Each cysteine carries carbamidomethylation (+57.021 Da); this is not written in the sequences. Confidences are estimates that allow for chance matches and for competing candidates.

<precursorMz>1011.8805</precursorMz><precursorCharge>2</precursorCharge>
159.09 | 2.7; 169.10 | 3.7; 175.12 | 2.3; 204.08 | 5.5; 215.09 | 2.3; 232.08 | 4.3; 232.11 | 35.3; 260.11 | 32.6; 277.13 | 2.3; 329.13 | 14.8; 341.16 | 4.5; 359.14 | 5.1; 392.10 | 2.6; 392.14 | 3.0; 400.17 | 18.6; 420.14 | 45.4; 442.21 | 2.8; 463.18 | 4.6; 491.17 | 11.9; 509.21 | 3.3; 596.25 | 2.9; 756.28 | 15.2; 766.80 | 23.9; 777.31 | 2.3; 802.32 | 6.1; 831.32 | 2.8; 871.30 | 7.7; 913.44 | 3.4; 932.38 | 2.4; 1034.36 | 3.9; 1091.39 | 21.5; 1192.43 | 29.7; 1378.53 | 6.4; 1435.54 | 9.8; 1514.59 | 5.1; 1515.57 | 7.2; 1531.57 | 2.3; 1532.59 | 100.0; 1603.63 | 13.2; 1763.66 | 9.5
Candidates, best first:
1) CVCAPGWTGYDCSSCSR, 0.99
PTMs: only the fixed ones; Formula: C80H119N25O29S4; Monoisotopic mass: 2021.7488 Da; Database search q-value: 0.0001; Protein: High cysteine membrane protein Group 1 (GL50803_0015317, A8BRY1); Protein's organism: Giardia intestinalis; Observed mass: 2021.746 Da; Residues the ladder does not order: C1-V2, G6-W7, S14-S16
Fragment ions: 175.12 (y1); 509.21 (y4); 596.25 (y5); 756.28 (y6); 871.30 (y7); 1034.36 (y8); 1091.39 (y9); 1192.43 (y10); 1435.54 (y12); 1532.59 (y13); 766.80 (y13++); 1603.63 (y14); 802.32 (y14++); 1763.66 (y15); 260.11 (b2); 420.14 (b3); 491.17 (b4); 831.32 (b7); 932.38 (b8); 1515.57 (y13-NH3); 232.11 (a2); 392.14 (a3); 463.18 (a4); 169.10 (internal AP); 329.13 (internal CAP); 341.16 (internal PGW); 442.21 (internal PGWT); 159.09 (imm. W)

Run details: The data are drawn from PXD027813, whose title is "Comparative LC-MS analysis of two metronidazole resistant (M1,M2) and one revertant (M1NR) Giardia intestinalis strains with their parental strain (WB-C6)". Sample organism: Giardia lamblia ATCC 50803. Recorded for this sample: material: trophozoite cells; medium: TYI-S-33; strain: WB-C6; genotype: parental, metronidazole sensitive. The enzyme used for digestion was trypsin. MS instrument: Q Exactive Plus | fragmentation: HCD.